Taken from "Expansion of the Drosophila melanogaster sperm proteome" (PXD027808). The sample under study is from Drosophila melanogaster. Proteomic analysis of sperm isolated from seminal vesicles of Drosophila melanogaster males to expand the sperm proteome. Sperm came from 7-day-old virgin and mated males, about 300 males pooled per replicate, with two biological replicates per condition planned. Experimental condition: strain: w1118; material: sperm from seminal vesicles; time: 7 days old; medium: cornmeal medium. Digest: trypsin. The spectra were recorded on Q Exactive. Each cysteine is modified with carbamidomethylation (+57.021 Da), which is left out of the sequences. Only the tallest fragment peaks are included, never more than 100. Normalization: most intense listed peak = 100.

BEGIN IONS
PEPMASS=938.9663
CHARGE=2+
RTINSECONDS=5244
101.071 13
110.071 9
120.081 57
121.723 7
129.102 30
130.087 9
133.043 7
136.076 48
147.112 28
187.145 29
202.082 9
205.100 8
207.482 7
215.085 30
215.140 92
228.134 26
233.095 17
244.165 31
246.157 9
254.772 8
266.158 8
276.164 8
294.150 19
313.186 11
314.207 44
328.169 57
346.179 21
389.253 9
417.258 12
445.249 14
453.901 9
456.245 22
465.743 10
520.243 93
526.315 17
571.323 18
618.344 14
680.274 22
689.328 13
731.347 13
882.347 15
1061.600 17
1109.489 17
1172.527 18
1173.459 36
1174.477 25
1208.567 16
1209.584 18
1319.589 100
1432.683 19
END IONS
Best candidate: MTLVLFEDCLEHLTR
Confidence: near certain
PTMs: only the fixed ones | Chemical formula: C82H133N21O25S2 | Calculated monoisotopic mass: 1875.9223 Da | Mass error: -2.3 ppm | Matched intensity: 38% | Backbone bonds with an ion: 9 of 14 | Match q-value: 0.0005 | Order taken from the database: M1-T2, E7-C9, L10-E11, T14-R15
Peak assignments: immonium H = 110.07; immonium F = 120.08; immonium C(cam) = 133.04; a(2) = 205.10; b(2)-H2O = 215.09; b(2) = 233.10; y(2) = 276.16; int. TLV = 314.21; b(3)-H2O = 328.17; b(3) = 346.18; y(3) = 389.25; b(4) = 445.25; y(4) = 526.32; b(9) = 1109.49; y(9) = 1172.53; y(10) = 1319.59; y(11) = 1432.68